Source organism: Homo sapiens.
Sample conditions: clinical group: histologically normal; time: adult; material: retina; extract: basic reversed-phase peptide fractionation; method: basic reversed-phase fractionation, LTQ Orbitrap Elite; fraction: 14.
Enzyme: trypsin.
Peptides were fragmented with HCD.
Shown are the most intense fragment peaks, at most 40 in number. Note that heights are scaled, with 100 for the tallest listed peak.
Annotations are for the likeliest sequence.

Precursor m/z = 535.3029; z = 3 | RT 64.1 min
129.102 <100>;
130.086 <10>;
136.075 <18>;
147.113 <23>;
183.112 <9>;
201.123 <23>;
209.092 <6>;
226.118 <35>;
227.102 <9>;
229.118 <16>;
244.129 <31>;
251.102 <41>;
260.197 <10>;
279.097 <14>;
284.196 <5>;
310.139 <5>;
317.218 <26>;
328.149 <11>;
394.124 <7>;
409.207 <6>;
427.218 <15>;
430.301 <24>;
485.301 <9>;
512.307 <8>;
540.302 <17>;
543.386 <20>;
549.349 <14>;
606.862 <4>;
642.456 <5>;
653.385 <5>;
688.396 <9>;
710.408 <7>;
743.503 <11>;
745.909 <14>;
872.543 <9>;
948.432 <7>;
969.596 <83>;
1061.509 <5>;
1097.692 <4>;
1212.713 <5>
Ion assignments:
147.11 → y1
260.20 → y2
317.22 → y3
430.30 → y4
543.39 → y5
642.46 → y6
743.50 → y7
872.54 → y8
969.60 → y9
485.30 → y9++
1097.69 → y10
549.35 → y10++
1212.71 → y11
606.86 → y11++
688.40 → y12++
745.91 → y13++
229.12 → b2
1061.51 → b9
129.10 → y1-H2O
130.09 → y1-NH3
201.12 → a2
209.09 → internal PE-H2O
227.10 → internal PE
244.13 → internal DK
251.10 → internal DY-CO
279.10 → internal DY
284.20 → internal ILG
310.14 → internal PET-H2O
328.15 → internal PET
394.12 → internal DYD
427.22 → internal PETV
540.30 → internal PETVI
653.39 → internal PETVIL
136.08 → imm Y
Sequences that fit:
1. IDYDKPETVILGLK: 99%
Theoretical neutral mass: 1602.8869 Da
Precursor error: -0.0 ppm
Bond coverage: 13 of 13
Protein match: Prominin-1 (PROM1, O43490)
Location: 88-101
Precursor neutral mass: 1602.887 Da
Residues whose order the peaks leave open: none